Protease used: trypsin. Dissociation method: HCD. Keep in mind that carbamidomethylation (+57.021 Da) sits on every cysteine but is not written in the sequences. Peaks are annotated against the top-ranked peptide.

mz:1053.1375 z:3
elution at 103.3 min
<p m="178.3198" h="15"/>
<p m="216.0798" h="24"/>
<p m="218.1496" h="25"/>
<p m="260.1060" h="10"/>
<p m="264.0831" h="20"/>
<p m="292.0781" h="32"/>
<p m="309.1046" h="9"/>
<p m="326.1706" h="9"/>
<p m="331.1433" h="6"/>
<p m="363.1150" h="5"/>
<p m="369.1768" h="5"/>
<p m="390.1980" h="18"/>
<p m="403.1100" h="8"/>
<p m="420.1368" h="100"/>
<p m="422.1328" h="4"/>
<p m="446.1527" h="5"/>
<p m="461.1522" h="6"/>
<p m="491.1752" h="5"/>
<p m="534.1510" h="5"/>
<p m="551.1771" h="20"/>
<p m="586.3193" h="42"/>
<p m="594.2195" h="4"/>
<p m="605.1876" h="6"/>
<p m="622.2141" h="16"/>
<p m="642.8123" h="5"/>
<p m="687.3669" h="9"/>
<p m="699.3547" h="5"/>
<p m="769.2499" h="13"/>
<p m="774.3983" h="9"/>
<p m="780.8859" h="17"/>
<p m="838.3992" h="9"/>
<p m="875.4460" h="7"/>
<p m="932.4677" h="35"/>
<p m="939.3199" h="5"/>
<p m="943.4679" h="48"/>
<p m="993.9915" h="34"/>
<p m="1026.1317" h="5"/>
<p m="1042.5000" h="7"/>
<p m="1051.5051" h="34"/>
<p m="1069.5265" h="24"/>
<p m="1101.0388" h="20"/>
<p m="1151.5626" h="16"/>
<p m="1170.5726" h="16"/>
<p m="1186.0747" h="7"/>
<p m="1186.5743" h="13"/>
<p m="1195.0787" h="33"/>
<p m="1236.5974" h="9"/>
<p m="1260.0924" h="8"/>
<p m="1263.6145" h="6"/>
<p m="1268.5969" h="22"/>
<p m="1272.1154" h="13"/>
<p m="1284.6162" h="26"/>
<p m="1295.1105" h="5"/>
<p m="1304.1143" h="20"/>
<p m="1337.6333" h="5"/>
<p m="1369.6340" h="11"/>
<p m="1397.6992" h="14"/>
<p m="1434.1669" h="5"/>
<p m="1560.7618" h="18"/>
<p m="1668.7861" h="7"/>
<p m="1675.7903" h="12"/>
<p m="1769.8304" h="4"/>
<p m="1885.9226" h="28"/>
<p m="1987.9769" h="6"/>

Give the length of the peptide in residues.
Number of residues: 29.

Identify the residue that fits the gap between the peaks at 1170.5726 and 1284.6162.
Taking the difference yields 114.0436, in agreement with asparagine (N), residue mass 114.0429.

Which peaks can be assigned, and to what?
{"218.1496": "y_2", "390.1980": "y_4", "586.3193": "y_6", "687.3669": "y_7", "774.3983": "y_8", "875.4460": "y_9", "932.4677": "y_10", "1069.5265": "y_11", "1170.5726": "y_12", "1284.6162": "y_13", "642.8123": "y_13²⁺", "1397.6992": "y_14", "699.3547": "y_14²⁺", "1560.7618": "y_15", "780.8859": "y_15²⁺", "1675.7903": "y_16", "838.3992": "y_16²⁺", "1885.9226": "y_18", "943.4679": "y_18²⁺", "993.9915": "y_19²⁺", "1051.5051": "y_20²⁺", "1101.0388": "y_21²⁺", "1151.5626": "y_22²⁺", "1195.0787": "y_23²⁺", "1268.5969": "y_24²⁺", "1304.1143": "y_25²⁺", "1369.6340": "y_26²⁺", "292.0781": "b_2", "420.1368": "b_3", "551.1771": "b_4", "622.2141": "b_5", "769.2499": "b_6", "1042.5000": "y_20-H2O²⁺", "1186.0747": "y_23-H2O²⁺", "1186.5743": "y_23-NH3²⁺", "1236.5974": "y_24-CH4SO²⁺", "1260.0924": "y_24-NH3²⁺", "1272.1154": "y_25-CH4SO²⁺", "1295.1105": "y_25-H2O²⁺", "1337.6333": "y_26-CH4SO²⁺", "403.1100": "b_3-NH3", "534.1510": "b_4-NH3", "605.1876": "b_5-NH3", "939.3199": "b_8-H2O", "264.0831": "a_2", "594.2195": "a_5", "260.1060": "int(MQ)", "326.1706": "int(PID)", "331.1433": "int(QMA)", "369.1768": "int(PVGD)"}

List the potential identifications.
- CMQMAM[+15.9949]STVDTPIDYLNTHGTSTPVGDAK (99%)